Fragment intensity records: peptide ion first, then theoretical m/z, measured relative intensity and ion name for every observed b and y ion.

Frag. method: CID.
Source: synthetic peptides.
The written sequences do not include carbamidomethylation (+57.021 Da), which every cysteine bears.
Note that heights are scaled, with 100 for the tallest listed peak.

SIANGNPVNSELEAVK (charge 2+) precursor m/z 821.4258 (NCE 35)
246.181	1	y2
272.160	1	b3
317.218	4	y3
386.203	2	b4
443.225	2	b5
445.235	1	y8++
446.261	4	y4
543.295	4	y10++
557.268	8	b6
559.345	5	y5
600.317	1	y11++
628.828	1	y12++
654.321	1	b7
685.849	8	y13++
688.388	7	y6
721.368	36	y14++
753.389	3	b8
775.420	12	y7
867.432	3	b9
889.463	17	y8
954.464	1	b10
988.531	4	y9
1083.506	1	b11
1085.584	100	y10
1196.591	2	b12
1199.627	9	y11
1256.648	10	y12
1325.633	3	b13
1370.691	3	y13
1396.670	2	b14
1441.728	2	y14
1495.739	4	b15

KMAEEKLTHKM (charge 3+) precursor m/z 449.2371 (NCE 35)
150.058	5	y1
166.094	14	b3++
208.110	1	y3++
230.615	1	b4++
258.634	2	y4++
260.143	2	b2
278.153	11	y2
295.136	2	b5++
315.176	11	y5++
331.180	3	b3
359.184	3	b6++
379.223	16	y6++
415.212	12	y3
415.726	21	b7++
443.744	100	y7++
460.222	7	b4
466.250	1	b8++
508.266	6	y8++
516.260	16	y4
534.779	41	b9++
543.784	20	y9++
589.265	27	b5
598.826	38	b10++
609.305	63	y10++
629.344	8	y5
717.360	5	b6
757.439	1	y6
830.444	1	b7
886.482	1	y7
931.492	1	b8
1015.524	1	y8
1068.551	1	b9
1086.561	1	y9

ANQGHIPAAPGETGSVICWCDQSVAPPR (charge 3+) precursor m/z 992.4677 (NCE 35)
311.159	1	b6++
314.146	1	b3
369.224	16	y3
371.167	2	b4
395.204	1	b8++
440.262	8	y4
479.249	1	b10++
508.226	1	b5
515.243	1	y9++
539.330	2	y5
572.281	1	b12++
608.282	1	y10++
621.310	2	b6
622.805	1	b13++
626.362	3	y6
651.315	1	b14++
688.298	2	y11++
694.831	1	b15++
744.365	2	b16++
744.840	2	y12++
754.421	1	y7
789.400	1	b8
794.374	1	y13++
800.908	3	b17++
837.890	1	y14++
860.437	5	b9
866.401	1	y15++
869.448	5	y8
880.923	4	b18++
957.490	1	b10
973.963	7	b19++
981.446	2	y17++
1009.957	1	y18++
1014.512	1	b11
1029.478	4	y9
1053.978	2	b20++
1058.483	4	y19++
1094.001	2	y20++
1111.491	1	b21++
1129.520	1	y21++
1143.554	1	b12
1175.521	5	b22++
1178.047	2	y22++
1215.557	3	y10
1234.589	1	y23++
1244.602	3	b13
1268.571	17	b24++
1301.623	1	b14
1303.118	1	y24++
1304.089	100	b25++
1375.588	7	y11
1388.655	1	b15
1395.658	1	y26++
1401.142	1	b27++
1452.679	1	y27++
1487.724	1	b16
1488.672	4	y12
1587.741	1	y13
1600.808	1	b17
1674.773	1	y14
1731.794	1	y15
1760.839	1	b18

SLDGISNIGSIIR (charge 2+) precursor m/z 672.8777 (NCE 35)
201.123	2	b2
288.203	7	y2
316.150	4	b3
329.716	1	y6++
373.172	4	b4
386.737	1	y7++
401.287	6	y3
430.253	1	y8++
486.256	13	b5
488.319	18	y4
515.306	1	y10++
545.341	61	y5
572.820	24	y11++
573.288	24	b6
629.362	1	y12++
658.425	12	y6
687.331	2	b7
772.468	19	y7
800.415	18	b8
857.436	7	b9
859.500	100	y8
944.468	2	b10
972.584	5	y9
1029.605	11	y10
1057.552	4	b11
1144.632	11	y11
1170.636	6	b12

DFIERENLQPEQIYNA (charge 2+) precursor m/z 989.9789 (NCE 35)
367.161	2	y3
376.187	1	b3
480.245	1	y4
505.229	1	b4
509.254	1	b8++
573.283	1	b9++
608.304	2	y5
661.330	1	b5
686.331	1	b11++
737.346	1	y6
750.360	2	b12++
790.373	2	b6
802.389	1	y13++
806.902	6	b13++
834.399	77	y7
858.931	1	y14++
888.434	9	b14++
904.416	3	b7
932.465	1	y15++
945.455	9	b15++
962.458	14	y8
1017.500	19	b8
1075.542	2	y9
1145.559	100	b9
1189.585	1	y10
1242.611	1	b10
1318.627	1	y11
1371.654	3	b11
1474.729	1	y12
1499.713	4	b12
1603.771	1	y13
1612.797	6	b13
1775.860	1	b14

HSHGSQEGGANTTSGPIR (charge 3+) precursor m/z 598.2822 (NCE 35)
175.119	3	y1
193.132	1	y3++
210.093	1	b4++
225.098	7	b2
265.158	1	y5++
288.203	1	y2
315.682	2	y6++
317.638	8	b6++
362.157	2	b3
366.206	3	y7++
382.160	25	b7++
385.256	16	y3
410.670	20	b8++
419.179	3	b4
423.227	9	y8++
439.181	43	b9++
442.277	55	y4
458.746	3	y9++
474.700	100	b10++
487.257	2	y10++
506.211	5	b5
515.767	11	y11++
529.309	77	y5
531.721	67	b11++
580.289	75	y12++
582.245	88	b12++
630.357	70	y6
632.769	35	b13++
634.269	11	b6
644.318	2	y13++
676.285	41	b14++
704.795	7	b15++
716.345	3	y15++
731.405	39	y7
753.322	1	b16++
763.312	13	b7
784.874	4	y16++
809.864	7	b17++
820.333	9	b8
828.390	19	y17++
845.448	31	y8
877.355	9	b9
916.485	2	y9
948.392	21	b10
973.506	4	y10
1030.528	4	y11
1062.435	4	b11
1159.570	1	y12
1163.482	1	b12
1408.584	1	b15
1431.682	1	y15

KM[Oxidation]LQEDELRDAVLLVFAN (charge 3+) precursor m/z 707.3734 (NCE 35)
204.098	1	y2
259.144	1	b4++
276.138	1	b2
351.166	8	y3
381.179	1	b6++
389.222	1	b3
450.235	5	y4
502.242	1	b8++
517.280	1	b4
559.322	1	y10++
563.319	3	y5
580.292	1	b9++
637.806	1	b10++
646.323	1	b5
673.324	2	b11++
676.403	4	y6
680.385	2	y12++
722.859	9	b12++
761.350	1	b6
775.471	1	y7
779.401	13	b13++
802.420	1	y14++
835.943	42	b14++
846.508	1	y8
866.449	1	y15++
885.477	100	b15++
890.392	1	b7
959.011	20	b16++
961.535	1	y9
994.530	21	b17++
1003.477	1	b8
1117.636	1	y10
1159.578	1	b9
1274.604	1	b10
1345.642	1	b11

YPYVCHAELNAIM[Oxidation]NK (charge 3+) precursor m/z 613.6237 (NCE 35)
204.599	1	y3++
261.123	14	b2
261.141	14	y4++
261.156	14	y2
353.681	5	y6++
408.191	10	y3
410.223	12	y7++
410.676	12	b6++
424.187	6	b3
446.195	12	b7++
474.745	1	y8++
510.716	39	b8++
521.275	29	y4
523.255	5	b4
567.258	24	b9++
578.793	24	y10++
592.312	69	y5
624.279	7	b10++
658.808	10	y11++
659.798	17	b11++
683.286	2	b5
706.355	30	y6
708.342	24	y12++
716.340	4	b12++
789.858	100	b13++
789.874	100	y13++
819.439	18	y7
820.345	17	b6
838.400	44	y14++
891.382	2	b7
948.482	10	y8
1019.519	6	y9
1020.424	7	b8
1133.508	1	b9
1156.578	2	y10
1247.551	1	b10
1316.609	1	y11
1318.589	1	b11
1431.673	1	b12

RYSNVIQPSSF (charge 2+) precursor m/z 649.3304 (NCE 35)
253.118	4	y2
310.661	1	b5++
320.172	1	b2
340.150	1	y3
367.203	1	b6++
407.204	1	b3
431.233	1	b7++
437.203	77	y4
479.759	2	b8++
521.247	1	b4
523.275	1	b9++
565.262	20	y5
566.791	8	b10++
620.315	7	b5
678.346	4	y6
733.399	28	b6
777.414	1	y7
861.458	100	b7
891.457	1	y8
958.510	1	b8
978.489	1	y9
1045.542	3	b9
1132.575	1	b10
1141.552	1	y10

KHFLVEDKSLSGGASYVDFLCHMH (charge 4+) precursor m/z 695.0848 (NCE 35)
207.118	1	b3++
233.102	2	y5+++
252.146	1	b6+++
266.161	2	b2
282.125	1	y6+++
287.117	2	y2
313.195	2	b5++
320.467	1	y7+++
333.187	1	b8+++
349.149	3	y5++
362.198	1	b9+++
399.892	1	b10+++
413.230	4	b3
422.683	14	y6++
424.176	7	y3
435.229	3	b7++
466.917	2	b13+++
479.541	9	y12+++
480.197	9	y7++
490.596	2	b14+++
498.548	2	y13+++
499.277	7	b8++
526.314	7	b4
527.559	3	y14+++
529.731	5	y8++
565.254	9	y15+++
573.962	4	b16+++
584.207	22	y4
594.264	2	y16+++
599.335	11	b10++
606.984	16	b17+++
611.263	9	y9++
625.382	9	b5
636.963	18	y17+++
645.327	6	b18+++
654.779	5	y10++
671.362	9	b12++
697.291	2	y5
699.872	1	b13++
718.319	7	y19+++
718.808	7	y12++
732.044	9	b20+++
735.391	6	b14++
747.319	10	y13++
751.342	8	y20+++
754.425	13	b6
778.907	10	b15++
785.388	5	b21+++
789.037	11	y21+++
790.835	35	y14++
831.074	8	b22+++
838.059	41	y22+++
844.359	19	y6
847.377	15	y15++
860.439	19	b16++
869.452	17	b7
874.754	24	b23+++
883.746	100	y23+++
890.893	29	y16++
909.973	8	b17++
954.940	12	y17++
959.386	28	y7
967.486	29	b18++
997.547	5	b8
1012.454	2	y18++
1041.021	13	b19++
1058.455	8	y8
1084.579	2	b9
1097.563	5	b20++
1126.509	2	y20++
1177.578	2	b21++
1183.051	4	y21++
1197.663	1	b10
1221.518	1	y9
1256.585	1	y22++
1284.695	1	b11
1308.550	2	y10
1311.628	1	b23++
1341.716	1	b12
1379.587	1	y11
1436.609	1	y12

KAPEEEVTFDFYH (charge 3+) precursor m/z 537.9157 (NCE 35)
156.077	8	y1
160.074	1	y2++
200.139	2	b2
233.608	1	y3++
278.142	1	b5++
291.121	1	y4++
297.192	2	b3
319.140	5	y2
342.664	7	b6++
364.656	46	y5++
392.198	36	b7++
415.179	76	y6++
426.235	3	b4
442.722	100	b8++
464.714	17	y7++
466.208	17	y3
516.256	40	b9++
529.235	44	y8++
555.277	5	b5
573.769	19	b10++
581.235	71	y4
593.756	2	y9++
647.304	7	b11++
658.278	2	y10++
684.320	60	b6
728.304	89	y5
783.388	46	b7
829.352	61	y6
884.436	20	b8
928.420	3	y7
1031.504	1	b9
1057.463	1	y8
1146.531	1	b10

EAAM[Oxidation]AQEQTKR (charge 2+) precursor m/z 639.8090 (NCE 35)
272.124	3	b3
303.214	14	y2
395.214	3	y6++
404.262	28	y3
419.159	9	b4
430.733	4	y7++
490.197	6	b5
504.251	44	y8++
532.320	50	y4
539.769	99	y9++
552.753	5	b10++
575.288	100	y10++
618.255	22	b6
661.363	50	y5
747.298	5	b7
789.421	70	y6
860.458	98	y7
875.356	11	b8
976.404	3	b9
1007.494	8	y8
1078.531	6	y9
1104.499	9	b10

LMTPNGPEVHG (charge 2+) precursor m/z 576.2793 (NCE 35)
213.098	2	y2
245.132	17	b2
269.635	1	y5++
298.145	1	y6++
312.167	3	y3
346.180	38	b3
355.167	1	y7++
403.693	17	y8++
441.209	1	y4
443.232	2	b4
454.217	93	y9++
519.737	6	y10++
538.262	8	y5
538.763	8	b10++
557.275	10	b5
595.283	6	y6
614.297	2	b6
709.326	4	y7
806.379	100	y8
840.392	2	b8
907.427	49	y9
939.460	2	b9
1038.467	1	y10